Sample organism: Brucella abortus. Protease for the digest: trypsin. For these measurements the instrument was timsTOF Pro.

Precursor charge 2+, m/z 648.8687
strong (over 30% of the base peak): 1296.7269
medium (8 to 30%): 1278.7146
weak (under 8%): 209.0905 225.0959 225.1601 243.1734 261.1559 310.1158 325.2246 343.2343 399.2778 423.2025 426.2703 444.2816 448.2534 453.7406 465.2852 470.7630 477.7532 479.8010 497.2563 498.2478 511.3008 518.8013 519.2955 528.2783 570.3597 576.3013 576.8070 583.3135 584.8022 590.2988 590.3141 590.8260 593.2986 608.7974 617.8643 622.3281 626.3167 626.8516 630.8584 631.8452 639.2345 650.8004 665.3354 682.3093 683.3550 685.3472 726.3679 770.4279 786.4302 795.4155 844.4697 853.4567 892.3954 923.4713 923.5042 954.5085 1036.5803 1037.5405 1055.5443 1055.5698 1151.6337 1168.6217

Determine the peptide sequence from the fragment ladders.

Taking the precursor at m/z 648.8687 with its charge of 2+, we get a neutral mass of 1295.723 Da.

y series from the C-terminal end, starting value H2O + H+ (19.018):
y2 261.1559: +242.1381 = a gap consistent with E + L/I, or K + N
y4 511.3008: +250.1449 = a gap consistent with H + L/I
y5 626.3167: +115.0159 = D
y6 683.3550: +57.0383 = G
y8 853.4567: +170.1017 = a gap consistent with A + V, or G + L/I
y9 954.5085: +101.0518 = T
y10 1055.5443: +101.0358 = T
y11 1168.6217: +113.0774 = L/I
Subtract the last y ion from the whole peptide (MH+): 128.11 = K

b series, read from the N-terminus, beginning at a proton (1.007):
b? 343.2343: +342.2270 = an unassigned stretch
b? 444.2816: +101.0473 = T
b? 786.4302: +342.1486 = an unassigned stretch
b? 923.5042: +137.0740 = H
b? 1036.5803: +113.0761 = L/I
The whole peptide (MH+ - H2O) lies 242.14 above the last b ion, matching a gap consistent with E + L/I, or K + N

Reading, N- to C-terminus: KLTT<170.1017>GDHL<242.1381> (unresolved stretches are given as masses). L = Leu or Ile.

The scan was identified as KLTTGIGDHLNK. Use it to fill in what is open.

170.1017 = GI (calculated 170.106)
242.1381 = NK (calculated 242.138)
The whole peptide comes to 1295.720 Da, against 1295.723 measured.

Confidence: high
Matched peaks: precursor = 1296.7269, y4 = 511.3008, b8 = 786.4302, y10 = 1055.5443, y6 = 683.3550, b9 = 923.5042, y9 = 954.5085, y2 = 261.1559, b3-18 = 325.2246, y10^2+ = 528.2783, y11 = 1168.6217, y8 = 853.4567, b3 = 343.2343, b4-18 = 426.2703, b9-17^2+ = 453.7406, internal GDH = 310.1158, internal IGDH = 423.2025, b10 = 1036.5803, y9^2+ = 477.7532, b10^2+ = 518.8013, y11-17^2+ isotope = 576.8070, y6-18 = 665.3354, y10-18 = 1037.5405, b4 = 444.2816, y11-17^2+ = 576.3013, y5 = 626.3167, b2-17 = 225.1601